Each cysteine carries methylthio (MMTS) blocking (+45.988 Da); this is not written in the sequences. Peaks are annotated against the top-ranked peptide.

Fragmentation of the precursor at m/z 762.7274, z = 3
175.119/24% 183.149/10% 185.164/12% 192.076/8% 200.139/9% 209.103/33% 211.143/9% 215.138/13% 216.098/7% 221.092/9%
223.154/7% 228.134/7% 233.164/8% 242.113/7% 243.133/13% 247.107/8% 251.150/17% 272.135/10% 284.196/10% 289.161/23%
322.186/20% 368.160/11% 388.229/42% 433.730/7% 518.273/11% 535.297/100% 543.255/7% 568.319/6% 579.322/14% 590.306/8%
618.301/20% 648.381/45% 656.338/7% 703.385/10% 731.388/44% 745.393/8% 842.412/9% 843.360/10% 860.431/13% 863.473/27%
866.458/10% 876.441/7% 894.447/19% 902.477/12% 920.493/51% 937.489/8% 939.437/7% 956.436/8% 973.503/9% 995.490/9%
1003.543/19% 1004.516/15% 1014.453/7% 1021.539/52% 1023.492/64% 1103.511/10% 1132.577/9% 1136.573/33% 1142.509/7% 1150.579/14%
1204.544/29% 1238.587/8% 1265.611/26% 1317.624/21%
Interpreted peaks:
mz,ion
175.119,y1 +R
289.161,y2 +N
388.229,y3 +V
535.297,y4 +F
648.381,y5 +L
863.473,y7 +TN
920.493,y8 +G
1021.539,y9 +T
1150.579,y10 +E
221.092,b2 +YG
368.160,b3 +F
618.301,b5 +IH
731.388,b6 +L
894.447,b7 +Y
1023.492,b8 +E
1136.573,b9 +L
1265.611,b10 +E
876.441,b15^2
272.135,y2-NH3
518.273,y4-NH3
745.393,y6-NH3
902.477,y8-H2O
1004.516,y9-NH3
1132.577,y10-H2O
590.306,a5
866.458,a7
995.490,a8
200.139,internal NL-CO
215.138,internal EL-CO
216.098,internal TN
223.154,internal IH-CO
228.134,internal NL
243.133,internal EL
251.150,internal IH
543.255,internal HLYE
Top hit: YGFIHLYELETGTNLFVNR
ID confidence: good
Modified residues: none
Matched intensity: 70%
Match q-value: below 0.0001
From protein: Clathrin heavy chain (CHC1, P22137)
Species: Saccharomyces cerevisiae
Order not fixed by the main ion series: Y1-G2, I4-H5, T13-N14

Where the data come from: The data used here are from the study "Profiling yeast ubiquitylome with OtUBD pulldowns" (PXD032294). Taxon: Saccharomyces cerevisiae. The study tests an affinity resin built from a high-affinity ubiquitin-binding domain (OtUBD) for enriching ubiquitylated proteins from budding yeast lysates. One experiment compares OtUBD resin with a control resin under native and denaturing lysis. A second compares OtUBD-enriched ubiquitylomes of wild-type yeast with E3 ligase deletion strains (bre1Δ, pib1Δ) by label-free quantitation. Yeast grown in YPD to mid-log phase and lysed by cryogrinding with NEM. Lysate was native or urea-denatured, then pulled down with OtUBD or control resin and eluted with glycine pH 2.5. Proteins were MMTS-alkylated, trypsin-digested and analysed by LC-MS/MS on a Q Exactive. The protease here was trypsin. Mass spectrometer used: Q Exactive.